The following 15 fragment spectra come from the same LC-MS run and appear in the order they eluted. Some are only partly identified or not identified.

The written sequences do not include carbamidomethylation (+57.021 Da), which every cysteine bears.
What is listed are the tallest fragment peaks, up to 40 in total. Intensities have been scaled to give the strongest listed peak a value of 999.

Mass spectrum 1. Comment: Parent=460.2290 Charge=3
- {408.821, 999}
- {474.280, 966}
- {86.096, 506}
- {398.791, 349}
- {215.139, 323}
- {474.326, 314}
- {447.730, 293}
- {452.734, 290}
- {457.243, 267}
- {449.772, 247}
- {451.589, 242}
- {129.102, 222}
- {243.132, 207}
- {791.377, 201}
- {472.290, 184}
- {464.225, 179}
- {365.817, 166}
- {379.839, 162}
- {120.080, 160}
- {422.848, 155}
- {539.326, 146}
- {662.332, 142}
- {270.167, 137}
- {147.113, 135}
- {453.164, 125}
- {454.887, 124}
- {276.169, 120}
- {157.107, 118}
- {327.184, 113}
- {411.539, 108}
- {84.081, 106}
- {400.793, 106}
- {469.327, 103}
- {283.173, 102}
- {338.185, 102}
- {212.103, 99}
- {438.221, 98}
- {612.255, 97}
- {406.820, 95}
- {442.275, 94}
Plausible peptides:
- FHKLPSGNCYR | 50%
Labelled peaks:
- {408.821, 999} = unassigned
- {474.280, 966} = unassigned
- {86.096, 506} = imm L/I
- {398.791, 349} = unassigned
- {215.139, 323} = unassigned
- {474.326, 314} = unassigned
- {447.730, 293} = unassigned
- {452.734, 290} = unassigned
- {457.243, 267} = unassigned
- {449.772, 247} = unassigned
- {451.589, 242} = unassigned
- {129.102, 222} = unassigned
- {243.132, 207} = unassigned
- {791.377, 201} = unassigned
- {472.290, 184} = unassigned
- {464.225, 179} = unassigned
- {365.817, 166} = unassigned
- {379.839, 162} = unassigned
- {120.080, 160} = imm F
- {422.848, 155} = unassigned
- {539.326, 146} = unassigned
- {662.332, 142} = unassigned
- {270.167, 137} = unassigned
- {147.113, 135} = unassigned
- {453.164, 125} = unassigned
- {454.887, 124} = unassigned
- {276.169, 120} = unassigned
- {157.107, 118} = y1-H2O
- {327.184, 113} = unassigned
- {411.539, 108} = unassigned
- {84.081, 106} = imm K-NH3
- {400.793, 106} = unassigned
- {469.327, 103} = unassigned
- {283.173, 102} = unassigned
- {338.185, 102} = y2
- {212.103, 99} = unassigned
- {438.221, 98} = unassigned
- {612.255, 97} = y4
- {406.820, 95} = unassigned
- {442.275, 94} = unassigned

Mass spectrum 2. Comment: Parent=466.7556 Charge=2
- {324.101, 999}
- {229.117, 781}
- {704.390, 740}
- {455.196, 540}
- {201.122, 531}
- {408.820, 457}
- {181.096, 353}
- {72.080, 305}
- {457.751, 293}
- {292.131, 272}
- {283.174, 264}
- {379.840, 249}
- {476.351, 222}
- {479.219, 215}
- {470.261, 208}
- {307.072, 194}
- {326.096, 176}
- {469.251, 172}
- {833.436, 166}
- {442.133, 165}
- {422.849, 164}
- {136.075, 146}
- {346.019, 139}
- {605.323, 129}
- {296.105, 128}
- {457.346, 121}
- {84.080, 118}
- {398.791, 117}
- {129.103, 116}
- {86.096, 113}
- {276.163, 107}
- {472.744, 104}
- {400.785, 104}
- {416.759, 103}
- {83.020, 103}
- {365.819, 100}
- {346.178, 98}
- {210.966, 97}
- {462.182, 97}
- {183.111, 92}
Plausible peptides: not identified

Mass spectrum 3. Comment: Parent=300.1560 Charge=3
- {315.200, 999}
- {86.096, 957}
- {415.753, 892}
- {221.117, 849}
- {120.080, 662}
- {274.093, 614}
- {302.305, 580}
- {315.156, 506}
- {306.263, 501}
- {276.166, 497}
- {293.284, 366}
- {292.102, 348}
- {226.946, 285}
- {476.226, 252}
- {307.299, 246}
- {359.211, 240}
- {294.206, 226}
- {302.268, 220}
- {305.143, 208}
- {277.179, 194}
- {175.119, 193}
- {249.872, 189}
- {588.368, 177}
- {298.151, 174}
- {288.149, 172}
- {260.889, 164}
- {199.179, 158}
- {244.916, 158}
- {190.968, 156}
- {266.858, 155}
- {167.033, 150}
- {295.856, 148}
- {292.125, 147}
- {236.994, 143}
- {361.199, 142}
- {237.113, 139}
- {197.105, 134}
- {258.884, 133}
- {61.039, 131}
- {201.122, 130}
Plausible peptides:
- GRFDFTR | 90%
Bond coverage: 4 of 6
Order not shown by the fragments: G1-F3
Labelled peaks:
- {315.200, 999} = unassigned
- {86.096, 957} = unassigned
- {415.753, 892} = unassigned
- {221.117, 849} = unassigned
- {120.080, 662} = imm F
- {274.093, 614} = unassigned
- {302.305, 580} = unassigned
- {315.156, 506} = unassigned
- {306.263, 501} = unassigned
- {276.166, 497} = y2
- {293.284, 366} = unassigned
- {292.102, 348} = unassigned
- {226.946, 285} = unassigned
- {476.226, 252} = b4
- {307.299, 246} = unassigned
- {359.211, 240} = unassigned
- {294.206, 226} = unassigned
- {302.268, 220} = unassigned
- {305.143, 208} = unassigned
- {277.179, 194} = unassigned
- {175.119, 193} = y1
- {249.872, 189} = unassigned
- {588.368, 177} = unassigned
- {298.151, 174} = unassigned
- {288.149, 172} = unassigned
- {260.889, 164} = unassigned
- {199.179, 158} = unassigned
- {244.916, 158} = unassigned
- {190.968, 156} = unassigned
- {266.858, 155} = unassigned
- {167.033, 150} = unassigned
- {295.856, 148} = unassigned
- {292.125, 147} = unassigned
- {236.994, 143} = unassigned
- {361.199, 142} = b3
- {237.113, 139} = unassigned
- {197.105, 134} = b2-NH3
- {258.884, 133} = unassigned
- {61.039, 131} = unassigned
- {201.122, 130} = unassigned

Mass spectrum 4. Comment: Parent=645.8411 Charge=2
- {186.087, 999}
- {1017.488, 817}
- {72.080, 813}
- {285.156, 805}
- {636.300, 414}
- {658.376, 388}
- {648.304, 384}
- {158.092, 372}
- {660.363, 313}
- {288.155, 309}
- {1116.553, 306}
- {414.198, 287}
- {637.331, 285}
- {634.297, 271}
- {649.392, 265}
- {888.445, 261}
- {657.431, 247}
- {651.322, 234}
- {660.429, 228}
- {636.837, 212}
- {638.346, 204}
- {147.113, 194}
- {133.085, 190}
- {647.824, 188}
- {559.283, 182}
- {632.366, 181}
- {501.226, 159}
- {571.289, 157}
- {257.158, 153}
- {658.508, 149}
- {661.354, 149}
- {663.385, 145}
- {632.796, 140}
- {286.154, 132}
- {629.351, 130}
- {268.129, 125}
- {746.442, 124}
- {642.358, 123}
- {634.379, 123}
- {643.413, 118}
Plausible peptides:
- TPSQMLSGAAVTK | 90%
Bond coverage: 3 of 12
Order not shown by the fragments: T1-Q4, L6-T12
Labelled peaks:
- {186.087, 999} = unassigned
- {1017.488, 817} = unassigned
- {72.080, 813} = imm V
- {285.156, 805} = unassigned
- {636.300, 414} = unassigned
- {658.376, 388} = unassigned
- {648.304, 384} = unassigned
- {158.092, 372} = unassigned
- {660.363, 313} = unassigned
- {288.155, 309} = unassigned
- {1116.553, 306} = unassigned
- {414.198, 287} = b4
- {637.331, 285} = precursor-NH3++
- {634.297, 271} = unassigned
- {649.392, 265} = unassigned
- {888.445, 261} = unassigned
- {657.431, 247} = unassigned
- {651.322, 234} = unassigned
- {660.429, 228} = unassigned
- {636.837, 212} = precursor-H2O++
- {638.346, 204} = unassigned
- {147.113, 194} = y1
- {133.085, 190} = unassigned
- {647.824, 188} = unassigned
- {559.283, 182} = unassigned
- {632.366, 181} = unassigned
- {501.226, 159} = unassigned
- {571.289, 157} = unassigned
- {257.158, 153} = unassigned
- {658.508, 149} = unassigned
- {661.354, 149} = unassigned
- {663.385, 145} = unassigned
- {632.796, 140} = unassigned
- {286.154, 132} = unassigned
- {629.351, 130} = unassigned
- {268.129, 125} = b3-H2O
- {746.442, 124} = y8
- {642.358, 123} = unassigned
- {634.379, 123} = unassigned
- {643.413, 118} = unassigned

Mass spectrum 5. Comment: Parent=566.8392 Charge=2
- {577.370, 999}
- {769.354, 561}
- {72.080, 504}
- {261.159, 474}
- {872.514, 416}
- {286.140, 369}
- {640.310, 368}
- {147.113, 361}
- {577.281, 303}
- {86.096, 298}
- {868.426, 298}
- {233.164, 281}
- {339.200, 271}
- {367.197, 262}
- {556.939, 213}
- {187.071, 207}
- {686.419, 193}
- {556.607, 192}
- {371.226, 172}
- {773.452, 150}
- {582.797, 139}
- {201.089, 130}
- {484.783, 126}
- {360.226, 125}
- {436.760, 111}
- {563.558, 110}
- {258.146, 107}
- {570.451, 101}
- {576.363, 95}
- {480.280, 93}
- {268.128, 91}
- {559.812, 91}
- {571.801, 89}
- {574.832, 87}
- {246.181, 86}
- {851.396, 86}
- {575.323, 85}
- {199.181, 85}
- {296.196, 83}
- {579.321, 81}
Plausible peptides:
- FIVSPSNLKK | 90%
Bond coverage: 4 of 9
Order not shown by the fragments: F1-I2, P5-K9
Labelled peaks:
- {577.370, 999} = unassigned
- {769.354, 561} = unassigned
- {72.080, 504} = imm V
- {261.159, 474} = b2
- {872.514, 416} = y8
- {286.140, 369} = unassigned
- {640.310, 368} = unassigned
- {147.113, 361} = y1
- {577.281, 303} = unassigned
- {86.096, 298} = imm L/I
- {868.426, 298} = unassigned
- {233.164, 281} = a2
- {339.200, 271} = unassigned
- {367.197, 262} = unassigned
- {556.939, 213} = unassigned
- {187.071, 207} = unassigned
- {686.419, 193} = y6
- {556.607, 192} = unassigned
- {371.226, 172} = unassigned
- {773.452, 150} = y7
- {582.797, 139} = unassigned
- {201.089, 130} = unassigned
- {484.783, 126} = b9-H2O++
- {360.226, 125} = b3
- {436.760, 111} = y8++
- {563.558, 110} = unassigned
- {258.146, 107} = unassigned
- {570.451, 101} = unassigned
- {576.363, 95} = unassigned
- {480.280, 93} = unassigned
- {268.128, 91} = unassigned
- {559.812, 91} = unassigned
- {571.801, 89} = unassigned
- {574.832, 87} = unassigned
- {246.181, 86} = unassigned
- {851.396, 86} = unassigned
- {575.323, 85} = unassigned
- {199.181, 85} = unassigned
- {296.196, 83} = unassigned
- {579.321, 81} = unassigned

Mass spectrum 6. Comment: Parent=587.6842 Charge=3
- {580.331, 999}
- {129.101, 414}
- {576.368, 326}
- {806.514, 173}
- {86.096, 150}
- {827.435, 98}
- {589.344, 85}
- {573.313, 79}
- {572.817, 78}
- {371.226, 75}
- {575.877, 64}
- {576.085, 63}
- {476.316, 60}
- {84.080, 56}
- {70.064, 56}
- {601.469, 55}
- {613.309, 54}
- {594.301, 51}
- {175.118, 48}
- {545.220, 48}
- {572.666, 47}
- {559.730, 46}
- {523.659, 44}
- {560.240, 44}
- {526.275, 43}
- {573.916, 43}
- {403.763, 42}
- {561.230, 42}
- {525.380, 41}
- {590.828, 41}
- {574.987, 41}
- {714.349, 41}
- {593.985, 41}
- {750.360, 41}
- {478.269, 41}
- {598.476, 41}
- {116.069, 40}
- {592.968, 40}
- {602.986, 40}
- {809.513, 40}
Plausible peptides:
- LRNESNLKPVPIVGPK | 60%
Labelled peaks:
- {580.331, 999} = unassigned
- {129.101, 414} = y1-H2O
- {576.368, 326} = unassigned
- {806.514, 173} = y8
- {86.096, 150} = imm L/I
- {827.435, 98} = b7
- {589.344, 85} = unassigned
- {573.313, 79} = unassigned
- {572.817, 78} = unassigned
- {371.226, 75} = unassigned
- {575.877, 64} = unassigned
- {576.085, 63} = unassigned
- {476.316, 60} = unassigned
- {84.080, 56} = imm K-NH3
- {70.064, 56} = imm P
- {601.469, 55} = unassigned
- {613.309, 54} = unassigned
- {594.301, 51} = unassigned
- {175.118, 48} = unassigned
- {545.220, 48} = unassigned
- {572.666, 47} = unassigned
- {559.730, 46} = unassigned
- {523.659, 44} = unassigned
- {560.240, 44} = unassigned
- {526.275, 43} = unassigned
- {573.916, 43} = unassigned
- {403.763, 42} = y8++
- {561.230, 42} = unassigned
- {525.380, 41} = unassigned
- {590.828, 41} = unassigned
- {574.987, 41} = unassigned
- {714.349, 41} = b6
- {593.985, 41} = unassigned
- {750.360, 41} = unassigned
- {478.269, 41} = b8++
- {598.476, 41} = unassigned
- {116.069, 40} = unassigned
- {592.968, 40} = unassigned
- {602.986, 40} = unassigned
- {809.513, 40} = unassigned

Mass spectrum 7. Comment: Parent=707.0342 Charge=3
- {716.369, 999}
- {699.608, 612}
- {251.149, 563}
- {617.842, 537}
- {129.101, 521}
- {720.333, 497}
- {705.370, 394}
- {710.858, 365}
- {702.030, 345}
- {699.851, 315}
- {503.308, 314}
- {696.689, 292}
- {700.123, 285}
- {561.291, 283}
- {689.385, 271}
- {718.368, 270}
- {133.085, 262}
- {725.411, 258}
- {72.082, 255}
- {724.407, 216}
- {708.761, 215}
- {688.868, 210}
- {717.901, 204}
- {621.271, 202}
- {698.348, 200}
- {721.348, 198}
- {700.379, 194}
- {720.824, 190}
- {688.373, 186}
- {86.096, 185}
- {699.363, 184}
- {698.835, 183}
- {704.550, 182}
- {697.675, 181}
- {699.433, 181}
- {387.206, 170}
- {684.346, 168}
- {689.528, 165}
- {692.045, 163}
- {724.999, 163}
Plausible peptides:
- KVNLEEGDIPYHPPQQVR | 60%
Labelled peaks:
- {716.369, 999} = unassigned
- {699.608, 612} = unassigned
- {251.149, 563} = unassigned
- {617.842, 537} = y10++
- {129.101, 521} = unassigned
- {720.333, 497} = unassigned
- {705.370, 394} = unassigned
- {710.858, 365} = unassigned
- {702.030, 345} = unassigned
- {699.851, 315} = unassigned
- {503.308, 314} = unassigned
- {696.689, 292} = unassigned
- {700.123, 285} = unassigned
- {561.291, 283} = y9++
- {689.385, 271} = unassigned
- {718.368, 270} = unassigned
- {133.085, 262} = unassigned
- {725.411, 258} = unassigned
- {72.082, 255} = imm V
- {724.407, 216} = y6
- {708.761, 215} = unassigned
- {688.868, 210} = unassigned
- {717.901, 204} = unassigned
- {621.271, 202} = unassigned
- {698.348, 200} = b12++
- {721.348, 198} = unassigned
- {700.379, 194} = unassigned
- {720.824, 190} = unassigned
- {688.373, 186} = unassigned
- {86.096, 185} = imm L/I
- {699.363, 184} = unassigned
- {698.835, 183} = unassigned
- {704.550, 182} = unassigned
- {697.675, 181} = unassigned
- {699.433, 181} = unassigned
- {387.206, 170} = unassigned
- {684.346, 168} = unassigned
- {689.528, 165} = unassigned
- {692.045, 163} = unassigned
- {724.999, 163} = unassigned

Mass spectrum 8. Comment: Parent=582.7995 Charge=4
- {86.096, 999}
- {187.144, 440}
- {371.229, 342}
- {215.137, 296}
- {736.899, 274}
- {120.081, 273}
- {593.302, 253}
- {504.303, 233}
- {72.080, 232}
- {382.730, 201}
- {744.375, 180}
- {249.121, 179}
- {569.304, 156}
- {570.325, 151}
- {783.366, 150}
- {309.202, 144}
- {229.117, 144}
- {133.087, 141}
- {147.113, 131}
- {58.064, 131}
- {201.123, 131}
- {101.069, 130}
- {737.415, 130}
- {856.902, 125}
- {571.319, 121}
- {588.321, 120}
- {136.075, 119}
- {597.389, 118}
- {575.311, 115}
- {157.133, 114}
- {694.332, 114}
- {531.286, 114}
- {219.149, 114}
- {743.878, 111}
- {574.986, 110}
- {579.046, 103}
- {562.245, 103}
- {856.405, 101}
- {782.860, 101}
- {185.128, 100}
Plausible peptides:
- IRPHIFFDDQMFHIQGAQK | 90%
Bond coverage: 5 of 18
Order not shown by the fragments: I1-H4, F7-I14, Q15-Q18
Labelled peaks:
- {86.096, 999} = imm L/I
- {187.144, 440} = unassigned
- {371.229, 342} = unassigned
- {215.137, 296} = unassigned
- {736.899, 274} = unassigned
- {120.081, 273} = imm F
- {593.302, 253} = unassigned
- {504.303, 233} = b4
- {72.080, 232} = unassigned
- {382.730, 201} = b6++
- {744.375, 180} = unassigned
- {249.121, 179} = unassigned
- {569.304, 156} = unassigned
- {570.325, 151} = unassigned
- {783.366, 150} = y13++ M+1
- {309.202, 144} = b5++
- {229.117, 144} = unassigned
- {133.087, 141} = unassigned
- {147.113, 131} = y1
- {58.064, 131} = unassigned
- {201.123, 131} = unassigned
- {101.069, 130} = imm Q
- {737.415, 130} = unassigned
- {856.902, 125} = y14++ M+1
- {571.319, 121} = unassigned
- {588.321, 120} = unassigned
- {136.075, 119} = unassigned
- {597.389, 118} = unassigned
- {575.311, 115} = unassigned
- {157.133, 114} = unassigned
- {694.332, 114} = unassigned
- {531.286, 114} = y5
- {219.149, 114} = unassigned
- {743.878, 111} = unassigned
- {574.986, 110} = unassigned
- {579.046, 103} = unassigned
- {562.245, 103} = unassigned
- {856.405, 101} = y14++
- {782.860, 101} = y13++
- {185.128, 100} = unassigned

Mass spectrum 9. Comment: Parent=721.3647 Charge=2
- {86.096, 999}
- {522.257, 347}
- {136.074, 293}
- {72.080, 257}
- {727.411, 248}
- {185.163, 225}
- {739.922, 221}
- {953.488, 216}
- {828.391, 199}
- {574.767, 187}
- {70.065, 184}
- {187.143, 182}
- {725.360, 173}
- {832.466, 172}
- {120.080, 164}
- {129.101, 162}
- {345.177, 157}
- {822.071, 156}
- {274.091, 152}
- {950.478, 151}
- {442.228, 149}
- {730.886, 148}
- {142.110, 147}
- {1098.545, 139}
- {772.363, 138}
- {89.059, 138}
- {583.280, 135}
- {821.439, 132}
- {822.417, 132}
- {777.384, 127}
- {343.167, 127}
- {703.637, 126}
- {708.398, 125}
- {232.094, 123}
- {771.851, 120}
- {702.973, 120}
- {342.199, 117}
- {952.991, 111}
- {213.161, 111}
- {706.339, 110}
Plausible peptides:
- SGSLFEVTVPDYK | 90%
Bond coverage: 5 of 12
Order not shown by the fragments: S1-S3, V7-V9, P10-K13
Labelled peaks:
- {86.096, 999} = imm L/I
- {522.257, 347} = y4
- {136.074, 293} = imm Y
- {72.080, 257} = imm V
- {727.411, 248} = unassigned
- {185.163, 225} = unassigned
- {739.922, 221} = unassigned
- {953.488, 216} = unassigned
- {828.391, 199} = unassigned
- {574.767, 187} = unassigned
- {70.065, 184} = imm P
- {187.143, 182} = unassigned
- {725.360, 173} = unassigned
- {832.466, 172} = unassigned
- {120.080, 164} = imm F
- {129.101, 162} = y1-H2O
- {345.177, 157} = b4
- {822.071, 156} = unassigned
- {274.091, 152} = unassigned
- {950.478, 151} = y8
- {442.228, 149} = unassigned
- {730.886, 148} = unassigned
- {142.110, 147} = unassigned
- {1098.545, 139} = unassigned
- {772.363, 138} = unassigned
- {89.059, 138} = unassigned
- {583.280, 135} = unassigned
- {821.439, 132} = y7
- {822.417, 132} = unassigned
- {777.384, 127} = unassigned
- {343.167, 127} = unassigned
- {703.637, 126} = unassigned
- {708.398, 125} = unassigned
- {232.094, 123} = b3
- {771.851, 120} = unassigned
- {702.973, 120} = unassigned
- {342.199, 117} = unassigned
- {952.991, 111} = unassigned
- {213.161, 111} = unassigned
- {706.339, 110} = unassigned

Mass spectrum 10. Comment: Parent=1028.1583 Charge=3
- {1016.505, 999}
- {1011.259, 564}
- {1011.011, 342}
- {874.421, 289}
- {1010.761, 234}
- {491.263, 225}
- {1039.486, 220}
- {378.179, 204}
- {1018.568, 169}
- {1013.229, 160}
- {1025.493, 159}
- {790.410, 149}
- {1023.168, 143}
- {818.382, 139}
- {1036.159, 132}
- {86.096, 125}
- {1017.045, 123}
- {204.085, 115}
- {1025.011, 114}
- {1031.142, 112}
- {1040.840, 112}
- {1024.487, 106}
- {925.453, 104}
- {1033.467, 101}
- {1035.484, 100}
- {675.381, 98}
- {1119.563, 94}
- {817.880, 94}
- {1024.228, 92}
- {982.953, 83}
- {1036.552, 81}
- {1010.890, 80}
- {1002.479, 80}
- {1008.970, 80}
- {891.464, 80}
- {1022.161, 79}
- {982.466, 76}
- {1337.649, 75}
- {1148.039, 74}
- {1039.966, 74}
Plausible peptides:
- LQDKNHCHVACSALLTDDLTDAIICAK | 90%
Bond coverage: 10 of 26
Order not shown by the fragments: L1-H8, V9-L14, T16-D17, A22-I23, C25-K27
Labelled peaks:
- {1016.505, 999} = y19-H2O++
- {1011.259, 564} = unassigned
- {1011.011, 342} = unassigned
- {874.421, 289} = b15++
- {1010.761, 234} = unassigned
- {491.263, 225} = y4
- {1039.486, 220} = unassigned
- {378.179, 204} = y3
- {1018.568, 169} = unassigned
- {1013.229, 160} = unassigned
- {1025.493, 159} = unassigned
- {790.410, 149} = y7
- {1023.168, 143} = unassigned
- {818.382, 139} = b14++ M+1
- {1036.159, 132} = unassigned
- {86.096, 125} = imm L/I
- {1017.045, 123} = unassigned
- {204.085, 115} = unassigned
- {1025.011, 114} = unassigned
- {1031.142, 112} = unassigned
- {1040.840, 112} = unassigned
- {1024.487, 106} = unassigned
- {925.453, 104} = unassigned
- {1033.467, 101} = b8
- {1035.484, 100} = unassigned
- {675.381, 98} = y6
- {1119.563, 94} = y10
- {817.880, 94} = b14++
- {1024.228, 92} = unassigned
- {982.953, 83} = unassigned
- {1036.552, 81} = unassigned
- {1010.890, 80} = unassigned
- {1002.479, 80} = unassigned
- {1008.970, 80} = unassigned
- {891.464, 80} = y8
- {1022.161, 79} = precursor-H2O+++
- {982.466, 76} = b17++
- {1337.649, 75} = unassigned
- {1148.039, 74} = unassigned
- {1039.966, 74} = b18++

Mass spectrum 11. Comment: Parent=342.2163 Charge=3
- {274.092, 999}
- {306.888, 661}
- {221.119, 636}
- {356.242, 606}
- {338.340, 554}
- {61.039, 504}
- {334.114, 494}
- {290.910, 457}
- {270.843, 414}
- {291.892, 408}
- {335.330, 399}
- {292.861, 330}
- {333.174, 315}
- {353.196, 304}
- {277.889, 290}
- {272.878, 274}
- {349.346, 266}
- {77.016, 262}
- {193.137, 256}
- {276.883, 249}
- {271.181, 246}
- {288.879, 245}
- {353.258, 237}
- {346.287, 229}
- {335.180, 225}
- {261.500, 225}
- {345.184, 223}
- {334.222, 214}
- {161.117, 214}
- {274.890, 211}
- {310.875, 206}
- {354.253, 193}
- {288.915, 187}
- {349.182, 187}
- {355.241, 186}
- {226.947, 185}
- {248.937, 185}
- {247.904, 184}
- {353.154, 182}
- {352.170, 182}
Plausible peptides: unassigned

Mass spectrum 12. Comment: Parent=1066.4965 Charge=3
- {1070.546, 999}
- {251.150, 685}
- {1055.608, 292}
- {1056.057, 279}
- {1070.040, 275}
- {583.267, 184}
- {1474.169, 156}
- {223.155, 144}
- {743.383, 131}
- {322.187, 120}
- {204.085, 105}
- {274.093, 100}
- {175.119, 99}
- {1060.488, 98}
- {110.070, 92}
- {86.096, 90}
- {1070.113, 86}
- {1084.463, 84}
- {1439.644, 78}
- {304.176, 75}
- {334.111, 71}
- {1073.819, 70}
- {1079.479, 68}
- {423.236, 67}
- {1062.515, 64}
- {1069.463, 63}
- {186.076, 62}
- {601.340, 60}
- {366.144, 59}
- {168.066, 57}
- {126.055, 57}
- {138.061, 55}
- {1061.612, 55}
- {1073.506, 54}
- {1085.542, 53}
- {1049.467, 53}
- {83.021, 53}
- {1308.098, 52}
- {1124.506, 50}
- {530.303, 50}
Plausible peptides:
- HLATCPLCDFCSLKLEQCFSEANLQR | 90%
Bond coverage: 8 of 25
Order not shown by the fragments: H1-L2, P6-Q17, C18-E21, N23-Q25
Labelled peaks:
- {1070.546, 999} = unassigned
- {251.150, 685} = b2
- {1055.608, 292} = unassigned
- {1056.057, 279} = unassigned
- {1070.040, 275} = unassigned
- {583.267, 184} = b5
- {1474.169, 156} = y24++
- {223.155, 144} = a2
- {743.383, 131} = unassigned
- {322.187, 120} = b3
- {204.085, 105} = unassigned
- {274.093, 100} = unassigned
- {175.119, 99} = y1
- {1060.488, 98} = precursor-H2O+++
- {110.070, 92} = imm H
- {86.096, 90} = imm L/I
- {1070.113, 86} = unassigned
- {1084.463, 84} = unassigned
- {1439.644, 78} = b24-NH3++
- {304.176, 75} = b3-H2O
- {334.111, 71} = unassigned
- {1073.819, 70} = unassigned
- {1079.479, 68} = unassigned
- {423.236, 67} = b4
- {1062.515, 64} = unassigned
- {1069.463, 63} = unassigned
- {186.076, 62} = unassigned
- {601.340, 60} = y5
- {366.144, 59} = unassigned
- {168.066, 57} = unassigned
- {126.055, 57} = unassigned
- {138.061, 55} = unassigned
- {1061.612, 55} = unassigned
- {1073.506, 54} = unassigned
- {1085.542, 53} = unassigned
- {1049.467, 53} = unassigned
- {83.021, 53} = unassigned
- {1308.098, 52} = y21++
- {1124.506, 50} = y9
- {530.303, 50} = y4

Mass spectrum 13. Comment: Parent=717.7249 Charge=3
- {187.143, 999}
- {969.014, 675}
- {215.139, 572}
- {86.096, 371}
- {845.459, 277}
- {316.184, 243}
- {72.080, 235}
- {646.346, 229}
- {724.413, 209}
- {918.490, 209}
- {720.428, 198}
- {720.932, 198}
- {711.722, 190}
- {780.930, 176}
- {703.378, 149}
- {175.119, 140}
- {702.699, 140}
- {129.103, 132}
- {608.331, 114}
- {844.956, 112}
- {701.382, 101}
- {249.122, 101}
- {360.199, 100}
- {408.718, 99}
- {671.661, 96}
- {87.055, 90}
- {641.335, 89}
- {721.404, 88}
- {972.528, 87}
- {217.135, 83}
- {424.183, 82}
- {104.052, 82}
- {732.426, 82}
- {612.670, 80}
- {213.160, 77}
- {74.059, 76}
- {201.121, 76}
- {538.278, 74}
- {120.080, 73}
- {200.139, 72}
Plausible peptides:
- TITFQQFQEAVKELGQKR | 90%
Bond coverage: 5 of 17
Order not shown by the fragments: T1-I2, Q6-K17
Labelled peaks:
- {187.143, 999} = a2
- {969.014, 675} = y16++
- {215.139, 572} = b2
- {86.096, 371} = imm L/I
- {845.459, 277} = unassigned
- {316.184, 243} = b3
- {72.080, 235} = imm V
- {646.346, 229} = y16+++
- {724.413, 209} = unassigned
- {918.490, 209} = y15++
- {720.428, 198} = unassigned
- {720.932, 198} = unassigned
- {711.722, 190} = precursor-H2O+++
- {780.930, 176} = y13++
- {703.378, 149} = unassigned
- {175.119, 140} = y1
- {702.699, 140} = unassigned
- {129.103, 132} = unassigned
- {608.331, 114} = unassigned
- {844.956, 112} = y14++
- {701.382, 101} = unassigned
- {249.122, 101} = internal TF
- {360.199, 100} = unassigned
- {408.718, 99} = unassigned
- {671.661, 96} = unassigned
- {87.055, 90} = unassigned
- {641.335, 89} = unassigned
- {721.404, 88} = unassigned
- {972.528, 87} = unassigned
- {217.135, 83} = unassigned
- {424.183, 82} = unassigned
- {104.052, 82} = unassigned
- {732.426, 82} = unassigned
- {612.670, 80} = unassigned
- {213.160, 77} = unassigned
- {74.059, 76} = a1
- {201.121, 76} = unassigned
- {538.278, 74} = unassigned
- {120.080, 73} = imm F
- {200.139, 72} = unassigned

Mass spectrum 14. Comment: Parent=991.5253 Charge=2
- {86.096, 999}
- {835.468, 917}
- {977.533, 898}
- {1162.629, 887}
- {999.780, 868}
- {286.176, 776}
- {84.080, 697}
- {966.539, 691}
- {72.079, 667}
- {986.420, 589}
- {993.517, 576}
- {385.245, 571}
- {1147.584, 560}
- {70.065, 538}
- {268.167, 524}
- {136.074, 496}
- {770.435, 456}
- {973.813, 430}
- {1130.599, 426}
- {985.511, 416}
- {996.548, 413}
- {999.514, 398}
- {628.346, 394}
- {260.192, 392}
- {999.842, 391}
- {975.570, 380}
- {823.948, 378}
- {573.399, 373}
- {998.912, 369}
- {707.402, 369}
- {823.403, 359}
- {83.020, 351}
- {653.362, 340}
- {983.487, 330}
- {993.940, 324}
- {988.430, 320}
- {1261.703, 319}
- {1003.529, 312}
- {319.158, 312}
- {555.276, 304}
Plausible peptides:
- FKLDLAFPNLPYLMDGK | 60%
Labelled peaks:
- {86.096, 999} = imm L/I
- {835.468, 917} = b7
- {977.533, 898} = unassigned
- {1162.629, 887} = unassigned
- {999.780, 868} = unassigned
- {286.176, 776} = unassigned
- {84.080, 697} = imm K-NH3
- {966.539, 691} = unassigned
- {72.079, 667} = unassigned
- {986.420, 589} = unassigned
- {993.517, 576} = unassigned
- {385.245, 571} = unassigned
- {1147.584, 560} = y10
- {70.065, 538} = imm P
- {268.167, 524} = unassigned
- {136.074, 496} = imm Y
- {770.435, 456} = unassigned
- {973.813, 430} = unassigned
- {1130.599, 426} = unassigned
- {985.511, 416} = unassigned
- {996.548, 413} = unassigned
- {999.514, 398} = unassigned
- {628.346, 394} = unassigned
- {260.192, 392} = unassigned
- {999.842, 391} = unassigned
- {975.570, 380} = unassigned
- {823.948, 378} = b14-NH3++
- {573.399, 373} = unassigned
- {998.912, 369} = unassigned
- {707.402, 369} = unassigned
- {823.403, 359} = y7
- {83.020, 351} = unassigned
- {653.362, 340} = unassigned
- {983.487, 330} = unassigned
- {993.940, 324} = unassigned
- {988.430, 320} = unassigned
- {1261.703, 319} = unassigned
- {1003.529, 312} = unassigned
- {319.158, 312} = y3
- {555.276, 304} = unassigned

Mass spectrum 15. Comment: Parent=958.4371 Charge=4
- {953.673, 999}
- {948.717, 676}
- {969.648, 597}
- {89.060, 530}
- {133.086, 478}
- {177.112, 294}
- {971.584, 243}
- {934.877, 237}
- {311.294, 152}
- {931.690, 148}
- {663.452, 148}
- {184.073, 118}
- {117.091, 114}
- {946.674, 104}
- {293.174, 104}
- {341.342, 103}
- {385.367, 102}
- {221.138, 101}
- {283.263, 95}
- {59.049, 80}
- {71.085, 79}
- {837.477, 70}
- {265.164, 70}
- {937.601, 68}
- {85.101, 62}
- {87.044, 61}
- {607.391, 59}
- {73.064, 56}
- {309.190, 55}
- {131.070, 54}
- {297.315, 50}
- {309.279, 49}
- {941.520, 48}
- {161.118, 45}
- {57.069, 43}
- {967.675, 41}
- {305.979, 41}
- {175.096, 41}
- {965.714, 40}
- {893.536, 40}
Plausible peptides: no confident match

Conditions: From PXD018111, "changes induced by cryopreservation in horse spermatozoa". The material is from Equus caballus. Recorded for this sample: material: spermatozoa; method: UHPLC-Q-TOF MS/MS, positive mode. Proteins were proteolysed with trypsin. The data were collected using CID fragmentation.